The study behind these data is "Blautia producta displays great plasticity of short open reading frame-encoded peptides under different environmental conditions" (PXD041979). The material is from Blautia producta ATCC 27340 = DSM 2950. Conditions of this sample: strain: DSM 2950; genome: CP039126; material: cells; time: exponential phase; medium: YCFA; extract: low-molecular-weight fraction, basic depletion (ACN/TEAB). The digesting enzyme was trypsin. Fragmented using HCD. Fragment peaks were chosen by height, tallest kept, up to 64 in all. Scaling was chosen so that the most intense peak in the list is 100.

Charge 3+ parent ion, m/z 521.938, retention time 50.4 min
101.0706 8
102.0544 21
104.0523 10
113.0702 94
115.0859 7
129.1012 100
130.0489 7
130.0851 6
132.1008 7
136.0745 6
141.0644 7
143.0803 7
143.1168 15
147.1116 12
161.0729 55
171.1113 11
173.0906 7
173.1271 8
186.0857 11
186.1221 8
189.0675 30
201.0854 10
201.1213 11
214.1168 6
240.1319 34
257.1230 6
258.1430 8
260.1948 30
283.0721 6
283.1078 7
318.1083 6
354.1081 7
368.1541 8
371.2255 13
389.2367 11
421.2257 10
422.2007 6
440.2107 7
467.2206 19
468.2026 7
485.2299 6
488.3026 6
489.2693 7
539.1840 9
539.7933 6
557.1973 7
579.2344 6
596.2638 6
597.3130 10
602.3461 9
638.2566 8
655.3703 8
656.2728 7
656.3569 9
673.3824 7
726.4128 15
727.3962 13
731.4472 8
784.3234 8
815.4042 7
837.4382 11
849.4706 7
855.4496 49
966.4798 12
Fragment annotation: 129.1012 = y(1)-H2O, 102.0544 = E immonium, 143.1168 = a(2), 147.1116 = y(1), 201.1213 = y(2)-NH3, 171.1113 = b(2), 468.2026 = b(5)-H2O, 849.4706 = y(8), 539.7933 = y(11)(2+), 596.2638 = b(7)-H2O, 130.0851 = y(1)-NH3
Putative peptide: VAAEN[Deamidated]GATAGKFDLAK
ID confidence: 0.80
Runners-up: none found
Measured neutral mass: 1562.792 Da